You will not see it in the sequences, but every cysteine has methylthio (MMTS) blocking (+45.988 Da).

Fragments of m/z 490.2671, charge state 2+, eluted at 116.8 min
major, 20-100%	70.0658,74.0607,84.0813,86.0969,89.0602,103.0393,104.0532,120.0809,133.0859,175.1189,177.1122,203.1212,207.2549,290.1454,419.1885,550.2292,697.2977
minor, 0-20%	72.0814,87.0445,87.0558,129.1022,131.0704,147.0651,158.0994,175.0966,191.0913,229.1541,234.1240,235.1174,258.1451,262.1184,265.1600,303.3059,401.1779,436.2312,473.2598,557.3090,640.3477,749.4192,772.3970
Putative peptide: MVNFDIIK [0.60]; or none of these [0.40]
Matched peaks: 749.4192 -> y6; 129.1022 -> y1-H2O; 203.1212 -> a2; 72.0814 -> imm. V; 84.0813 -> imm. K-NH3; 86.0969 -> imm. L/I; 87.0558 -> imm. N; 104.0532 -> imm. M; 120.0809 -> imm. F
Further peaks fit a co-eluting peptide: KEWLTNFMEDR, charge 3, m/z 490.23; its peaks: 175.1189 -> y1; 258.1451 -> b2; 290.1454 -> y2; 419.1885 -> y3; 550.2292 -> y4; 557.3090 -> b4; 697.2977 -> y5; 772.3970 -> b6

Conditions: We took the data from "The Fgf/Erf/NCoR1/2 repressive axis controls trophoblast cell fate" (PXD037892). Species sampled: Mus musculus. Conditions of this sample: strain: TSGFP trophoblast stem cell line; material: trophoblast stem cells; genotype: Tbl1x-3xFlag overexpression; treatment: PD0325901; dose: 3 µM; extract: anti-FLAG co-immunoprecipitation of nuclear extract, on-bead digest; method: Q Exactive HF. Protease for the digest: trypsin. Tandem mass spectra were obtained by HCD.